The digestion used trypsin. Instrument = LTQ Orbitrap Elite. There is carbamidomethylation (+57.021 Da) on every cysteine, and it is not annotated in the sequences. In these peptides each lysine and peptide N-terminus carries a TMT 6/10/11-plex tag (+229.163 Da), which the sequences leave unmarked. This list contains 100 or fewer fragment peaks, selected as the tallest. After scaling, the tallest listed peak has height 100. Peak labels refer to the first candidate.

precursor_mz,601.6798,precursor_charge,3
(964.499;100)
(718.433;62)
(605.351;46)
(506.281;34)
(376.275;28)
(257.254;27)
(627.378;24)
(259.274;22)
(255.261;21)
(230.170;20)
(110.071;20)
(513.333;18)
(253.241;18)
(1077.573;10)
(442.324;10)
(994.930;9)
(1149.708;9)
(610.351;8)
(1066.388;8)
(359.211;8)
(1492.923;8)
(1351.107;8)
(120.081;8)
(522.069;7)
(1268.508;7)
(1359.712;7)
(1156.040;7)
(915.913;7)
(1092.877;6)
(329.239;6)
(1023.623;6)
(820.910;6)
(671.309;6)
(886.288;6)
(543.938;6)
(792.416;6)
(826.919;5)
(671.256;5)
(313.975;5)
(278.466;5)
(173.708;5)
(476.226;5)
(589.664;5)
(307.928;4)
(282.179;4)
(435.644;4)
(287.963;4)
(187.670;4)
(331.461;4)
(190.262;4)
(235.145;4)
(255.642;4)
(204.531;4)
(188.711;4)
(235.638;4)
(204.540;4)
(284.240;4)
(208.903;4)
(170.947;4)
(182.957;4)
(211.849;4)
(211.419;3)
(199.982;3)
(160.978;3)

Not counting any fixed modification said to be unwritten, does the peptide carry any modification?
Negative.

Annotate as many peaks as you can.
y1 376.275, y2 513.333, y3 627.378, b1 359.211, b2 506.281, b3 605.351, b4 718.433, b6 964.499, b7 1077.573, y3-NH3 610.351, imm(H) 110.071, imm(F) 120.081, whole tag 230.170

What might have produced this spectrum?
EFVLMDLVNHK
Confidence: 0.99

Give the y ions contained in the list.
y1, y2 and y3.

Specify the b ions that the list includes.
b1, b2, b3, b4, b6 and b7.

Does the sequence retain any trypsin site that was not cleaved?
None present.